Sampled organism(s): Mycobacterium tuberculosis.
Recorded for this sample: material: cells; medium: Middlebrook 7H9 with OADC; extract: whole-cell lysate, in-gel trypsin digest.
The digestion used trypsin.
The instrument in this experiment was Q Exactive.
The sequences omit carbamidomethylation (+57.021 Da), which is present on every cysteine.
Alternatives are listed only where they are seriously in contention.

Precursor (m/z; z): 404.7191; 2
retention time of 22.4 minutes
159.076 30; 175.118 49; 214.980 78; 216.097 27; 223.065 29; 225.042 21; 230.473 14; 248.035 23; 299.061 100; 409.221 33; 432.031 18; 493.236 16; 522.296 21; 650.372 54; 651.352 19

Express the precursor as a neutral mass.
With 1.00728 as the proton mass, (m/z − 1.00728) × 2 = 807.424 Da.

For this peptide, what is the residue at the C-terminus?
Arginine (R)

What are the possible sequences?
SAGALAYR - confident, 99%

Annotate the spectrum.
* 159.076 = b2
* 175.118 = y1
* 216.097 = b3
* 409.221 = y3
* 522.296 = y4
* 650.372 = y6

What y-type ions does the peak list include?
y1, y3, y4 and y6.